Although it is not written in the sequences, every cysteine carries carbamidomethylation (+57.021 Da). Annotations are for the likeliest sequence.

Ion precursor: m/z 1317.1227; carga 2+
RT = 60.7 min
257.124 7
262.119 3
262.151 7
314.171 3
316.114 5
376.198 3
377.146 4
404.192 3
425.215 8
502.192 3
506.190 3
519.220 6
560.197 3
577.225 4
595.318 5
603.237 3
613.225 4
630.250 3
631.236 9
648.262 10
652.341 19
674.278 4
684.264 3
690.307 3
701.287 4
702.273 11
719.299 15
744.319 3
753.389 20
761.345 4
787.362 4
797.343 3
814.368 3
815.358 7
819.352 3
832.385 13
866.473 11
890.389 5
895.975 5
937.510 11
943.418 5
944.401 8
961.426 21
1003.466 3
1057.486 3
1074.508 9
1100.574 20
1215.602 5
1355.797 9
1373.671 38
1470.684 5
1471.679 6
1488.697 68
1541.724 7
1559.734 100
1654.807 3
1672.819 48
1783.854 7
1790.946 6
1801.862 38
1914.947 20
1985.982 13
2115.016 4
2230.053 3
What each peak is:
y2 +SR: 262.15
y3 +Y: 425.22
y5 +GL: 595.32
y6 +G: 652.34
y7 +T: 753.39
y8 +L: 866.47
y9 +A: 937.51
y10 +Y: 1100.57
y11 +D: 1215.60
y13 +GT: 1373.67
y14 +N(deam): 1488.70
y15 +A: 1559.73
y16 +I: 1672.82
y17 +E: 1801.86
y18 +L: 1914.95
y19 +A: 1985.98
y20 +E: 2115.02
y21 +D: 2230.05
b3 +AAN: 257.12
b4 +F: 404.19
b5 +D: 519.22
b6 +E: 648.26
b7 +A: 719.30
b8 +L: 832.39
b9 +E: 961.43
b10 +I: 1074.51
y14-H2O: 1470.68
y14-NH3: 1471.68
y15-H2O: 1541.72
y16-H2O: 1654.81
y17-H2O: 1783.85
b5-NH3: 502.19
b6-H2O: 630.25
b6-NH3: 631.24
b7-H2O: 701.29
b7-NH3: 702.27
b8-H2O: 814.37
b8-NH3: 815.36
b9-H2O: 943.42
b9-NH3: 944.40
b10-NH3: 1057.49
a4: 376.20
internal NF: 262.12
internal EAL: 314.17
internal DEA: 316.11
internal NFD: 377.15
internal NFDE: 506.19
Leading candidate: AANFDEALEIAN(deam)GTDYALTGGLYSR, secure
Mods: deamidation on N12
Error: +0.6 ppm
Matched intensity: 90%
Species: Synechocystis sp.

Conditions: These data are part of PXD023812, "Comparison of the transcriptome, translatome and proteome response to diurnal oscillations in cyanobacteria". The sample originates from Synechocystis sp. PCC 6803 substr. GT-I. The study asks why oscillating transcription under day-night cycles does not translate into oscillating protein levels in cyanobacteria. Synechocystis sp. PCC 6803 was grown in a turbidostat photobioreactor under an artificial sinusoidal day-night light regime and sampled at five diurnal time points in duplicate. The runs are the shotgun proteomics layer of a transcriptome, translatome and proteome comparison. Sample conditions: strain: PCC 6803 substrain GT-I; material: cells; medium: BG-11; setting: turbidostat photobioreactor, artificial day-night light regime, 7% CO2. enzyme=trypsin. Precursors were fragmented using HCD; instrument: Q Exactive HF.